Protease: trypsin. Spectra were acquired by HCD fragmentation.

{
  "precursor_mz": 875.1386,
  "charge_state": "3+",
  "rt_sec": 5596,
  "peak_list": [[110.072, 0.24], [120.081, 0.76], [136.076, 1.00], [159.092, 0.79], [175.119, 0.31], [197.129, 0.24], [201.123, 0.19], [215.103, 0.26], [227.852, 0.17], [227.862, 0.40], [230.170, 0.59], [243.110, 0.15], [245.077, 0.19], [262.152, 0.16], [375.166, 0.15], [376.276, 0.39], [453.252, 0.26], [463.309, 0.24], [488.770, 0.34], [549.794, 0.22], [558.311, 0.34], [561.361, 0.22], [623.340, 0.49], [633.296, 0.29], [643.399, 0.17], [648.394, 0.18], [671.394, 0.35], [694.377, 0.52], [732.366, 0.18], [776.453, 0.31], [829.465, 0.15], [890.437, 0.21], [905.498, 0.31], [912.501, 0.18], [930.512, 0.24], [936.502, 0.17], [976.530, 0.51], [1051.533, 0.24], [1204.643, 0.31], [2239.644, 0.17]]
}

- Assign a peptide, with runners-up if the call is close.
  * [+229.1629]-LFASQEALDVGLVDEIAC[+57.0215]SK[+229.1629] [0.99]

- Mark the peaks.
  immonium F (120.081), tag ion (230.170), y1 (376.276), y2 (463.309), b3 (561.361), y3 (623.340), b4 (648.394), y4 (694.377), b5 (776.453), b6 (905.498), y6 (936.502), b7 (976.530), y7 (1051.533), b9 (1204.643)

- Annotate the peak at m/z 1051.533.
  The ion observed at m/z 1051.533 is y7. It represents the last 7 residues (DEIACSK), charge 1+.

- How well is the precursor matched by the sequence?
  Calculated m/z: 875.1400; error: -1.6 ppm.

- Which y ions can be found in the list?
  y1, y2, y3, y4, y6 and y7.